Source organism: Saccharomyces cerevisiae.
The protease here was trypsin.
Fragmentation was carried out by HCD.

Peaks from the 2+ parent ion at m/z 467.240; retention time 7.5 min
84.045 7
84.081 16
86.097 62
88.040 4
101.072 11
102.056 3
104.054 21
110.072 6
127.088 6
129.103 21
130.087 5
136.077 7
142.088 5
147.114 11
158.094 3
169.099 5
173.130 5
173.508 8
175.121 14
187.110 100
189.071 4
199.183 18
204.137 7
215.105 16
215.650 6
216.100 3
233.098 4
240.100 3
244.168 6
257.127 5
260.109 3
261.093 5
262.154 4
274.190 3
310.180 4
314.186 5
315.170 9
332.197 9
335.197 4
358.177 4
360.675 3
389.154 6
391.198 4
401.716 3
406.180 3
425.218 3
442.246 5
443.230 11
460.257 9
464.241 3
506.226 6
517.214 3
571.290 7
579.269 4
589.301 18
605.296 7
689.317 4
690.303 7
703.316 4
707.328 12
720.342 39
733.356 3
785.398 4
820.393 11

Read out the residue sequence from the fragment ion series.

Precursor neutral mass is 932.465 Da (m/z 467.240, charge state 2+).

The y series goes from the C-terminus, and its starting value is water plus a proton (19.018):
y1 175.121: +156.103 = R
y2 262.154: +87.033 = S
y3 391.198: +129.044 = E
y4 506.226: +115.028 = D
y5 605.296: +99.070 = V
y6 733.356: +128.060 = Q
y7 820.393: +87.037 = S
From the last y ion to the whole peptide (MH+): 113.08 = L/I

The peptide comes out as ISQVDESR, calculated mass 932.456 Da. Note that the steps do not separate L from I.

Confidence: near certain
Fragment annotation: y1 (175.121) | y2 (262.154) | y3 (391.198) | y4 (506.226) | y5 (605.296) | y6 (733.356) | y7 (820.393) | y1-NH3 (158.094) | y6-H2O²⁺ (358.177) | a2 (173.130) | immonium E-H2O (84.045) | immonium L/I (86.097) | immonium D (88.040) | immonium Q (101.072) | immonium E (102.056)